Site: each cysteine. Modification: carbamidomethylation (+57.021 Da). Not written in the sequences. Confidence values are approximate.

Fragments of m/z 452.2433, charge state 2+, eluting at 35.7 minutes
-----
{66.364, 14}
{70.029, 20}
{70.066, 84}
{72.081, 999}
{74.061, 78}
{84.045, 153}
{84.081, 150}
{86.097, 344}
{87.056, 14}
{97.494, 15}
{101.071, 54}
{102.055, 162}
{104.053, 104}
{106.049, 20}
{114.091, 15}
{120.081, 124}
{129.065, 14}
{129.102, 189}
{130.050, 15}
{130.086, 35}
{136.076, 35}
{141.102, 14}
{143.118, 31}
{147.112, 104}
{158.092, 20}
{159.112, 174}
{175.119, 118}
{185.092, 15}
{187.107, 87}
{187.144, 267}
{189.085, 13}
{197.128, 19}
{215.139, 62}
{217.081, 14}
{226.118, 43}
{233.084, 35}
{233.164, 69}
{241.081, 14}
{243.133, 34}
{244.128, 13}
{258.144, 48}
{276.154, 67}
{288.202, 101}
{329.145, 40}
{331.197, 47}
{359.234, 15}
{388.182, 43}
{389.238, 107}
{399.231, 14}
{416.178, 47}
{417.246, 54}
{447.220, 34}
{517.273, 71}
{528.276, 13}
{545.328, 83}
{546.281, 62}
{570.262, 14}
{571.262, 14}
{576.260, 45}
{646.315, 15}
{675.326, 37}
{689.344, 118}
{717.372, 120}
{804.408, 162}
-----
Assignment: VSGDGVIEK
Reliability: very strong
Mods: none; Molecular formula: C38H66N10O15; Theoretical neutral mass: 902.4709 Da; Share of listed intensity explained: 63%; Cleavages seen: 8 of 8; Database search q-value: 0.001; Measured neutral mass: 902.472 Da
Explained peaks:
-----
{66.364, 14} ?
{70.029, 20} ?
{70.066, 84} ?
{72.081, 999} imm. V
{74.061, 78} ?
{84.045, 153} imm. E-18
{84.081, 150} imm. K-17
{86.097, 344} imm. L/I
{87.056, 14} ?
{97.494, 15} ?
{101.071, 54} ?
{102.055, 162} imm. E
{104.053, 104} ?
{106.049, 20} ?
{114.091, 15} ?
{120.081, 124} ?
{129.065, 14} ?
{129.102, 189} y1-18
{130.050, 15} ?
{130.086, 35} y1-17
{136.076, 35} ?
{141.102, 14} ?
{143.118, 31} ?
{147.112, 104} y1
{158.092, 20} ?
{159.112, 174} a2
{175.119, 118} ?
{185.092, 15} ?
{187.107, 87} b2
{187.144, 267} ?
{189.085, 13} ?
{197.128, 19} ?
{215.139, 62} internal-IE-28
{217.081, 14} ?
{226.118, 43} b3-18
{233.084, 35} ?
{233.164, 69} ?
{241.081, 14} ?
{243.133, 34} internal-IE
{244.128, 13} b3
{258.144, 48} y2-18
{276.154, 67} y2
{288.202, 101} ?
{329.145, 40} internal-GDGV
{331.197, 47} ?
{359.234, 15} ?
{388.182, 43} a5
{389.238, 107} y3
{399.231, 14} ?
{416.178, 47} b5
{417.246, 54} ?
{447.220, 34} ?
{517.273, 71} ?
{528.276, 13} ?
{545.328, 83} y5
{546.281, 62} ?
{570.262, 14} ?
{571.262, 14} ?
{576.260, 45} ?
{646.315, 15} ?
{675.326, 37} ?
{689.344, 118} ?
{717.372, 120} y7
{804.408, 162} y8
-----

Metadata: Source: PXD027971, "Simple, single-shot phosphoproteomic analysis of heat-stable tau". Species listed for the study: Macaca mulatta and Rattus norvegicus. Digestion protease: trypsin. Instrument used: Q Exactive.